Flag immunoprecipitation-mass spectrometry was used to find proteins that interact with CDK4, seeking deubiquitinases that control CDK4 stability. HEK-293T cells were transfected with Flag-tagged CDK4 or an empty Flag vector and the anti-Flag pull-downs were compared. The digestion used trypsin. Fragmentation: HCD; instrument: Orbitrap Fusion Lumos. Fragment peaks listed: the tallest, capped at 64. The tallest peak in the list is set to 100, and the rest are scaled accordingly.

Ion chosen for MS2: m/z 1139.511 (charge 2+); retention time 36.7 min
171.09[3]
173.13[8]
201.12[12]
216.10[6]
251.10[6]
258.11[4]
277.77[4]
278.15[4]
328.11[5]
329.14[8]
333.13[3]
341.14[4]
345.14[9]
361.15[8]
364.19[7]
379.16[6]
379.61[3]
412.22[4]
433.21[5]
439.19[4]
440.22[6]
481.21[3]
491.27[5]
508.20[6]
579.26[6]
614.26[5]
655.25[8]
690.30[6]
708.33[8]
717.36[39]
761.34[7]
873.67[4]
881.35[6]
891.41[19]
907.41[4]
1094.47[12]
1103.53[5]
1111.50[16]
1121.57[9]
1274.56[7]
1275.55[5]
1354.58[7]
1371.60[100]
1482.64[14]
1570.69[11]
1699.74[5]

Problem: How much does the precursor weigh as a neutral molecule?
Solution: That works out to 2277.007 Da: (m/z − 1.00728) × 2.

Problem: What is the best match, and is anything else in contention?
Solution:
1) TVYSQEAQPYGYC[+71.0371]PENVMK, probability 0.90

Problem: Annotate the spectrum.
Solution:
- 173.13: a_2
- 201.12: b_2
- 216.10: internal SQ
- 251.10: internal YS
- 258.11: internal QE
- 278.15: y_2
- 329.14: internal QEA
- 341.14: internal PEN
- 345.14: internal SQE
- 361.15: internal YSQ-H2O
- 364.19: b_3
- 379.16: internal YSQ
- 433.21: b_4-H2O
- 481.21: internal PYGY
- 491.27: y_4
- 508.20: internal YSQE
- 655.25: internal PYGYC[+71.0371]
- 690.30: b_6-H2O
- 708.33: b_6
- 717.36: y_6
- 761.34: b_7-H2O
- 891.41: y_7
- 907.41: b_8
- 1094.47: y_9-NH3
- 1111.50: y_9
- 1274.56: y_10
- 1354.58: y_11-NH3
- 1371.60: y_11
- 1482.64: y_12-NH3
- 1570.69: y_13
- 1699.74: y_14

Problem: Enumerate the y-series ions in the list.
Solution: y2, y4, y6, y7, y9, y10, y11, y13 and y14.

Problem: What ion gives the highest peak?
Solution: m/z 1371.60 represents y_11, namely the last 11 residues (PYGYCPENVMK), charge 1+.